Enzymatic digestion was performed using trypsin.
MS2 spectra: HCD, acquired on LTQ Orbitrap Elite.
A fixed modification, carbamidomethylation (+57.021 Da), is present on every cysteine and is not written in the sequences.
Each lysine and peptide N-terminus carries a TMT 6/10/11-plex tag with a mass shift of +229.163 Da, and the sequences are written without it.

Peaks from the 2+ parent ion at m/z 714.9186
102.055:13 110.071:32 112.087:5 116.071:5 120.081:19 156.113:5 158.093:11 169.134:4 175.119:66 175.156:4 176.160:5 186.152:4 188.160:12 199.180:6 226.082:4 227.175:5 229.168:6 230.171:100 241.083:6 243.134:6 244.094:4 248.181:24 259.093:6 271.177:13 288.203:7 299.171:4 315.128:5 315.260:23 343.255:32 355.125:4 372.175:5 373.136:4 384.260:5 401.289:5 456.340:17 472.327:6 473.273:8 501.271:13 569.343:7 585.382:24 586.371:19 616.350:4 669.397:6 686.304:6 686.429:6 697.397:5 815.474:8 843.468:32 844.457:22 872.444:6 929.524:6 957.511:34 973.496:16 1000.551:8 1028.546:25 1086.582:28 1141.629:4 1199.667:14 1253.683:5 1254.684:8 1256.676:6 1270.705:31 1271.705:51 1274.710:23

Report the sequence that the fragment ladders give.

The uncharged mass of the precursor at m/z 714.9186 (2+) is 1427.823 Da.

y ions, from the C-terminus, starting at water plus a proton (19.018):
y1 175.119: +156.101 = R
y2 288.203: +113.084 = L/I
y3 401.289: +113.086 = L/I
y4 472.327: +71.038 = A
y5 586.371: +114.044 = N
y7 844.457: +258.086 = tentatively E + E
y8 973.496: +129.039 = E
y9 1086.582: +113.086 = L/I
Beyond the last y ion, up to the whole peptide (MH+): 342.25 = L/I with the terminal +229.16

We read the b series from the N-terminus, starting from a proton (1.007):
b1 343.255: +342.248 = L/I with the terminal +229.16
b2 456.340: +113.085 = L/I
b3 585.382: +129.042 = E
b5 843.468: +258.086 = tentatively E + E
b6 957.511: +114.043 = N
b7 1028.546: +71.035 = A
b8 1141.629: +113.083 = L/I
Remainder from the last b ion to MH+ minus water: 269.19 = a mass that would fit L/I + R

Combined: LLE(258.086 Da)NALLR. These steps give only the mass of each gap. Leu and Ile weigh the same, so both are written L.

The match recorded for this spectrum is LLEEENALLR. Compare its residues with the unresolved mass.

The gap of 258.086 is EE, calculated 258.085.
Peptide mass: 1427.819 Da (calculated).

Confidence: 0.99
Matched peaks: y1 at 175.12 | y2 at 288.20 | y3 at 401.29 | y4 at 472.33 | y5 at 586.37 | y7 at 844.46 | y8 at 973.50 | y9 at 1086.58 | b1 at 343.26 | b2 at 456.34 | b3 at 585.38 | b5 at 843.47 | b6 at 957.51 | b7 at 1028.55 | b8 at 1141.63 | y1-NH3 at 158.09 | y2-NH3 at 271.18 | y3-NH3 at 384.26 | y5-NH3 at 569.34 | y6-H2O at 697.40 | a1 at 315.26 | a5 at 815.47 | a7 at 1000.55 | int LL-CO at 199.18 | int EN-H2O at 226.08 | int LL at 227.18 | int EE-H2O at 241.08 | int LE at 243.13 | int EN at 244.09 | int EE at 259.09 | int NAL at 299.17 | int ENA at 315.13 | int EEN-H2O at 355.13 | int LEE at 372.18 | int EEN at 373.14 | immonium E at 102.06 | immonium R-NH3 at 112.09 | whole tag at 230.17